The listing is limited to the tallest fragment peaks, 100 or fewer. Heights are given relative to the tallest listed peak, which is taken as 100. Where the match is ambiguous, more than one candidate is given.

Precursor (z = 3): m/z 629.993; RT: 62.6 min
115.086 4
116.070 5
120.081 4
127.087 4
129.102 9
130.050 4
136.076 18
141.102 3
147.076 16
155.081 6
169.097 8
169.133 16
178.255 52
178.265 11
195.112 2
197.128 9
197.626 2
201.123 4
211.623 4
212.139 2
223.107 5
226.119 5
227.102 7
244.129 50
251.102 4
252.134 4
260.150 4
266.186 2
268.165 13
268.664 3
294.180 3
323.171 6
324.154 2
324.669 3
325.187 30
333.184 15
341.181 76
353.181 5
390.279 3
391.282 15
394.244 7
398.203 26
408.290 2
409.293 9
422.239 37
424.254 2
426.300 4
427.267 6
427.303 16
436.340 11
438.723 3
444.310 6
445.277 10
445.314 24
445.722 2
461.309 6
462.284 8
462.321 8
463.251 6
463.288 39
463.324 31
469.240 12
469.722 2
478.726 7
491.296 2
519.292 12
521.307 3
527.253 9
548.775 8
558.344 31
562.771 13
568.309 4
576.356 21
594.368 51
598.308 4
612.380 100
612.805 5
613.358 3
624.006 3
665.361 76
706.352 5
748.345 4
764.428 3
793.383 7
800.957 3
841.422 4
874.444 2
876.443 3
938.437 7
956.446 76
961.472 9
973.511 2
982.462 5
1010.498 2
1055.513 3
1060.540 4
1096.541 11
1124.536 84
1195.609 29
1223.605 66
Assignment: YSSIRSFDPAVPVAGPPQ
Posterior probability: 99%
Formula: C86H130N22O26; Explained intensity: 55%; Cleavages seen: 12 of 17; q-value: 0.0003; Residues whose order the peaks leave open: Y1-S2, S3-F7
Peak labels:
147.076	y1+
244.129	y2+
341.181	y3+
398.203	y4+
469.240	y5+
568.309	y6+
665.361	y7+
764.428	y8+
251.102	b2+
841.422	b7+
956.446	b8+
478.726	b8++
527.253	b9++
1124.536	b10+
562.771	b10++
1223.605	b11+
130.050	y1-NH3+
226.119	y2-H2O+
227.102	y2-NH3+
323.171	y3-H2O+
324.154	y3-NH3+
938.437	b8-H2O+
469.722	b8-H2O++
223.107	a2+
1096.541	a10+
1195.609	a11+
127.087	int GP-CO
141.102	int PA-CO
155.081	int GP
169.097	int PA
169.133	int VP-CO
195.112	int PP
197.128	int VP
201.123	int SI
252.134	int GPP
268.165	int PAV
325.187	int PVAG
422.239	int PVAGP
519.292	int PVAGPP
120.081	F immonium
136.076	Y immonium

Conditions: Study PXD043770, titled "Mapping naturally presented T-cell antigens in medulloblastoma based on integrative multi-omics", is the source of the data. Sample from Homo sapiens. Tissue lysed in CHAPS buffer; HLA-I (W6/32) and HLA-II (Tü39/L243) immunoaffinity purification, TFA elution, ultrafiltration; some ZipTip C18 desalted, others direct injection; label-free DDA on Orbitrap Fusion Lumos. Sample conditions: material: brain tumor tissue; clinical group: medulloblastoma; extract: HLA class II immunoprecipitation (Tü39 and L243). Enzyme field: none; sample not digested. For these measurements the instrument was Orbitrap Fusion Lumos and fragmentation was done by HCD.